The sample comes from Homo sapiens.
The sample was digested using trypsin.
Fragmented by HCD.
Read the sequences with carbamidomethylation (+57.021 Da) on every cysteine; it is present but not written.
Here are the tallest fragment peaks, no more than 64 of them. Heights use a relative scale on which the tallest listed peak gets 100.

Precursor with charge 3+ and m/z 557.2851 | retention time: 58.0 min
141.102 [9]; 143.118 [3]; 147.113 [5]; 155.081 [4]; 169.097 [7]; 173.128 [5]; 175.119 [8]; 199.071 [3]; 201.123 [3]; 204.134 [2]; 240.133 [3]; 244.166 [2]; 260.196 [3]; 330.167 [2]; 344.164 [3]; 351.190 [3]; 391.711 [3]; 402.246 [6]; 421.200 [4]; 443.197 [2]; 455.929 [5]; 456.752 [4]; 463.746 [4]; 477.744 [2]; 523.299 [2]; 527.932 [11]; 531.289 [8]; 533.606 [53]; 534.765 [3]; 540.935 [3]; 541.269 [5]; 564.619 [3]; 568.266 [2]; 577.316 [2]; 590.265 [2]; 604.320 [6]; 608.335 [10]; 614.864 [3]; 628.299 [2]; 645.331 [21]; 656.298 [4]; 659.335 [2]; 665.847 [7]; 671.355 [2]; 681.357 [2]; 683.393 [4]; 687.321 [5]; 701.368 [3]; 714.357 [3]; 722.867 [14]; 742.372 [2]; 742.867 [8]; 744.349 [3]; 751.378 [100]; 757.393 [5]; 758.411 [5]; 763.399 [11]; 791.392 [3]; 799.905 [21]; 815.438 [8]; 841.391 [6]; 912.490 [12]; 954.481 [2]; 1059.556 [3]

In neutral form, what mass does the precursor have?
Take the m/z, subtract 1.00728, multiply what remains by 3, and you get 1668.833 Da.

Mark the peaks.
751.378 y13++, 533.606 y14+++, 799.905 y14++, 645.331 y5+, 722.867 y12++, 912.490 y8+, 608.335 y10++, 141.102 a2+, 742.867 y13-NH3++, 815.438 y7+, 531.289 y4+, 175.119 y1+, 169.097 b2+, 665.847 y11++, 402.246 y3+, 758.411 y6+, 687.321 PGNDRF internal, 155.081 PG internal, 456.752 y8++, 1059.556 y9+, 791.392 y14-NH3++, 714.357 y12-NH3++, 628.299 y5-NH3+, 742.372 y13-H2O++, 443.197 GNDR internal

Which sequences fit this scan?
APGNDRFPGLNENLR (confident)